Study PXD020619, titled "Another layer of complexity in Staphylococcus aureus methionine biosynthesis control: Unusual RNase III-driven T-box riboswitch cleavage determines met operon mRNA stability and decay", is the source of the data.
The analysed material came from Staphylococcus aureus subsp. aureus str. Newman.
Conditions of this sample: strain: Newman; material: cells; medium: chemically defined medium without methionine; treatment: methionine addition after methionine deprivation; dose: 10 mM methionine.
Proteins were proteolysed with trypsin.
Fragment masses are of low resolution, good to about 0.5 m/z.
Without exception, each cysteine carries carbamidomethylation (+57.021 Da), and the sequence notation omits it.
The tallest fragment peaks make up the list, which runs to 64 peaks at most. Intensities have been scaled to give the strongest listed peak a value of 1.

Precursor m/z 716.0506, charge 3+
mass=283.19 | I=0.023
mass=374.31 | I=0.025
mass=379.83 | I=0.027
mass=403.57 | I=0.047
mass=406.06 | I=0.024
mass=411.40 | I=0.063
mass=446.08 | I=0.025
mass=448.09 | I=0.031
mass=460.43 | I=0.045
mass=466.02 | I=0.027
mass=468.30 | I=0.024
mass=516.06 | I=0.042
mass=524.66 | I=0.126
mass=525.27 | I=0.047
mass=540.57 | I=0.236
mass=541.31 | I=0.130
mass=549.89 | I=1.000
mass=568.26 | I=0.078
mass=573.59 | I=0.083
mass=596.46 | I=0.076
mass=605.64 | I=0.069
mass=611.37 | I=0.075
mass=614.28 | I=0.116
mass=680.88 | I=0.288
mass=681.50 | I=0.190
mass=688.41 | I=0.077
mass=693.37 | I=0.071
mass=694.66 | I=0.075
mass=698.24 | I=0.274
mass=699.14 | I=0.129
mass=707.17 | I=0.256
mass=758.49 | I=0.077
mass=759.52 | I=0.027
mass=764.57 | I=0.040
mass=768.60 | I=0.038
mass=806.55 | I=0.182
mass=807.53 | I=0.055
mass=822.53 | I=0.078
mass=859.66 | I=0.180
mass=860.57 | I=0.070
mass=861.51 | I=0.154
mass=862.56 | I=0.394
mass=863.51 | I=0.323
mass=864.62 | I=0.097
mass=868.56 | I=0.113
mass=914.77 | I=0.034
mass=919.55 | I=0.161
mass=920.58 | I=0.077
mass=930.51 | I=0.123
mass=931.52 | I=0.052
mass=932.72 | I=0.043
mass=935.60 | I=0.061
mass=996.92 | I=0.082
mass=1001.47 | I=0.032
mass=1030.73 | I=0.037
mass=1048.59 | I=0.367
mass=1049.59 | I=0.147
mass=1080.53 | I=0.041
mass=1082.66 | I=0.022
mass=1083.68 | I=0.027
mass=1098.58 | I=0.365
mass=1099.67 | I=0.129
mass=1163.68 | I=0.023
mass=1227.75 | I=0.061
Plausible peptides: {"ILK[+8.0142]DSGLAIEPAATM[+15.9949]AEGAQK[+8.0142]": "confident"}
Monoisotopic mass: 2145.1322 Da
Precursor mass error: -1.0 ppm
Matched intensity: 54%
Protein match: Succinate--CoA ligase [ADP-forming] subunit beta (sucC, A6QGE5)
Position in protein: 360-380
Protein's organism: Staphylococcus aureus
Measured neutral mass: 2145.130 Da
Residues whose order the peaks leave open: I1-A8, A13-T14, G18-Q20
Labelled peaks: 411.40 y(4)+, 540.57 y(5)+, 611.37 y(6)+, 758.49 y(7)+, 379.83 y(7)++, 930.51 y(9)+, 1001.47 y(10)+, 1098.58 y(11)+, 549.89 y(11)++, 1227.75 y(12)+, 614.28 y(12)++, 806.55 b(8)+, 919.55 b(9)+, 1048.59 b(10)+, 524.66 b(10)++, 573.59 b(11)++, 768.60 b(15)++, 868.56 b(17)++, 996.92 b(20)++, 1030.73 b(10)-H2O+, 859.66 y(8)+ or b(17)-H2O++, 759.52 y(7)+ M+1, 807.53 b(8)+ M+1, 920.58 b(9)+ M+1, 931.52 y(9)+ M+1, 1049.59 b(10)+ M+1, 1099.67 y(11)+ M+1